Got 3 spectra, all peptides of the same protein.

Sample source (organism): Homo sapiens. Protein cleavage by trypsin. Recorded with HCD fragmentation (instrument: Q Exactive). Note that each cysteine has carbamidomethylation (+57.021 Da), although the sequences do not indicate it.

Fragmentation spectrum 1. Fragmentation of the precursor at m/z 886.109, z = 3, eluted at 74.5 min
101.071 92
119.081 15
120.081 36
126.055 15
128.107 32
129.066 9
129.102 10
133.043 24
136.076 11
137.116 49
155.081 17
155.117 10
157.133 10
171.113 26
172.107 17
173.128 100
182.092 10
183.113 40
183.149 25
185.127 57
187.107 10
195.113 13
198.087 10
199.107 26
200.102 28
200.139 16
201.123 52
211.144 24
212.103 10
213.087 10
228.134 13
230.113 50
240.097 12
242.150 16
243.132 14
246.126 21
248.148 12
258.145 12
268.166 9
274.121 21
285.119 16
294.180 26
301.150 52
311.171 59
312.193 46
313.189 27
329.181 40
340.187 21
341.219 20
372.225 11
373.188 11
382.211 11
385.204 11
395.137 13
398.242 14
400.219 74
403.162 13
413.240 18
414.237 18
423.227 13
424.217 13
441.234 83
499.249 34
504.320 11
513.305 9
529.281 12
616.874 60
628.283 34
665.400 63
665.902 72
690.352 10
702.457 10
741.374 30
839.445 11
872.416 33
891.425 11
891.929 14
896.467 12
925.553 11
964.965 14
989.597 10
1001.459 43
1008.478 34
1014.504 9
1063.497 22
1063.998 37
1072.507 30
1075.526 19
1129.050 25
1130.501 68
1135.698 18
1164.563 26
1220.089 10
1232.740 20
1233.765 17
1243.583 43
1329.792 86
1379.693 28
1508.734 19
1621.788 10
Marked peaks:
m/z 185.127: y1 +R(+10)
m/z 385.204: y3 +AE
m/z 499.249: y4 +N
m/z 741.374: y6 +LE
m/z 872.416: y7 +M
m/z 1001.459: y8 +E
m/z 1130.501: y9 +E
m/z 1243.583: y10 +I
m/z 1379.693: y11 +K(+8)
m/z 690.352: y11 2+
m/z 1508.734: y12 +E
m/z 891.425: y14 2+ +CL
m/z 964.965: y15 2+ +F
m/z 1008.478: y16 2+ +S
m/z 1072.507: y17 2+ +Q
m/z 1129.050: y18 2+ +I
m/z 1164.563: y19 2+ +A
m/z 201.123: b2 +VT
m/z 329.181: b3 +Q
m/z 400.219: b4 +A
m/z 513.305: b5 +I
m/z 1063.497: y17-H2O 2+
m/z 1063.998: y17-NH3 2+
m/z 1220.089: y20-NH3 2+
m/z 183.113: b2-H2O
m/z 311.171: b3-H2O
m/z 382.211: b4-H2O
m/z 173.128: a2
m/z 372.225: a4
m/z 301.150: TQA internal
m/z 313.189: QAI internal
m/z 395.137: SFC internal
m/z 403.162: CLE internal
m/z 414.237: TQAI internal
m/z 101.071: imm. Q
m/z 120.081: imm. F
m/z 133.043: imm. C(cam)
m/z 891.929: y14 2+ isotope
Candidates, best first: {"VTQAIQSFCLEK(+8)IEEMLENAER(+10)": 0.99}

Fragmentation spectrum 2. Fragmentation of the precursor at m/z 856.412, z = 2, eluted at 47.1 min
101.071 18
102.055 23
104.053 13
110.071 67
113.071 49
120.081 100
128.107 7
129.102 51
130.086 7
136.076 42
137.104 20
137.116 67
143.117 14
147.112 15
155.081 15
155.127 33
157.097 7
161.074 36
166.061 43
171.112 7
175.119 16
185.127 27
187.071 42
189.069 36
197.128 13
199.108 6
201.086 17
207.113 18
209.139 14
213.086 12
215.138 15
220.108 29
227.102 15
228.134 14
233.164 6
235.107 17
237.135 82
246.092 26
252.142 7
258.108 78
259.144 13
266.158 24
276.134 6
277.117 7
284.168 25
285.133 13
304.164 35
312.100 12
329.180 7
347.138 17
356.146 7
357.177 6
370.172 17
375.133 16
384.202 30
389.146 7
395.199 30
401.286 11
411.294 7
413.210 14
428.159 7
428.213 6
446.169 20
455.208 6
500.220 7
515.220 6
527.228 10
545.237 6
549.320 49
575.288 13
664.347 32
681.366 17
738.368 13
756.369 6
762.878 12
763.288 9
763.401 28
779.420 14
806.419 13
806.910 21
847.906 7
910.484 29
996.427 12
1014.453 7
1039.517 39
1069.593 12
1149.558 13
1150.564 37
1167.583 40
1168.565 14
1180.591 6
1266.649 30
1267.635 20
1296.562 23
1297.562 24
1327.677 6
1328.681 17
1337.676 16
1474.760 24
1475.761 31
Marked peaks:
m/z 155.127: y1 +K(+8)
m/z 284.168: y2 +E
m/z 413.210: y3 +E
m/z 549.320: y4 +K(+8)
m/z 664.347: y5 +D
m/z 910.484: y7 +FV
m/z 1039.517: y8 +E
m/z 1167.583: y9 +Q
m/z 1266.649: y10 +V
m/z 1337.676: y11 +A
m/z 189.069: b2 +GM
m/z 246.092: b3 +G
m/z 375.133: b4 +E
m/z 446.169: b5 +A
m/z 545.237: b6 +V
m/z 137.116: y1-H2O
m/z 266.158: y2-H2O
m/z 395.199: y3-H2O
m/z 1150.564: y9-NH3
m/z 575.288: y9-H2O 2+
m/z 428.159: b5-H2O
m/z 527.228: b6-H2O
m/z 161.074: a2
m/z 347.138: a4
m/z 847.906: precursor-NH3 2+
m/z 258.108: GEA internal
m/z 357.177: VQE internal
m/z 389.146: MGEA internal
m/z 428.213: EAVQ internal
m/z 101.071: imm. Q
m/z 102.055: imm. E
m/z 104.053: imm. M
m/z 120.081: imm. F
Candidates, best first: {"GMGEAVQEFVDK(+8)EEK(+8)": 0.99}

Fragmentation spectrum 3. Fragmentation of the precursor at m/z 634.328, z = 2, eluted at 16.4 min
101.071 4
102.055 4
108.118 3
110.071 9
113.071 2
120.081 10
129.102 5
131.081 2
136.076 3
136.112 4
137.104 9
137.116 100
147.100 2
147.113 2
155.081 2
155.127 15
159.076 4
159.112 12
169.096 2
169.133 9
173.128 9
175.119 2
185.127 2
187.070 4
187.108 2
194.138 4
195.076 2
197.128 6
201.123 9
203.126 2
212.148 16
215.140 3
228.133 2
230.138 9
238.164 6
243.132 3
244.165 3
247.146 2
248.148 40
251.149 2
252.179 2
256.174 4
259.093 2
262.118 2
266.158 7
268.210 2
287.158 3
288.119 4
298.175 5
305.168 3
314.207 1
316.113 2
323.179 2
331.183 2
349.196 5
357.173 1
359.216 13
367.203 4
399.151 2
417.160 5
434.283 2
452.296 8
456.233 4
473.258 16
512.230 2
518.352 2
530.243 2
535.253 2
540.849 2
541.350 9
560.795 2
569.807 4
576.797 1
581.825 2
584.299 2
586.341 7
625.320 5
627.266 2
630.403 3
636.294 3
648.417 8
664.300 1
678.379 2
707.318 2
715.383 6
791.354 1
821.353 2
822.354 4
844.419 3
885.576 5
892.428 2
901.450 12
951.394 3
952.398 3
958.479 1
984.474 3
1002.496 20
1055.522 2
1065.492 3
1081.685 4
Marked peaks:
m/z 155.127: y1 +K(+8)
m/z 212.148: y2 +G
m/z 359.216: y3 +F
m/z 473.258: y4 +N
m/z 586.341: y5 +I
m/z 715.383: y6 +E
m/z 844.419: y7 +E
m/z 901.450: y8 +G
m/z 1002.496: y9 +T
m/z 569.807: y10 2+ +K(+8)
m/z 266.158: b2 +EK(+8)
m/z 367.203: b3 +T
m/z 137.116: y1-H2O
m/z 194.138: y2-H2O
m/z 456.233: y4-NH3
m/z 560.795: y10-H2O 2+
m/z 248.148: b2-H2O
m/z 349.196: b3-H2O
m/z 535.253: b5-H2O
m/z 664.300: b6-H2O
m/z 102.055: a1
m/z 238.164: a2
m/z 625.320: precursor-H2O 2+
m/z 288.119: TGE internal
m/z 316.113: GEE internal
m/z 357.173: EIN internal
m/z 417.160: TGEE internal
m/z 120.081: imm. F
Candidates, best first: {"EK(+8)TGEEINFGK(+8)": 0.99}

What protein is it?
Double-strand break repair protein MRE11 (MRE11, P49959).

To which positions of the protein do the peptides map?
VTQAIQSFCLEKIEEMLENAER (328-349), EKTGEEINFGK (406-416), GMGEAVQEFVDKEEK (453-467).

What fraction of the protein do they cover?
7% of the protein: 48 of 708 residues.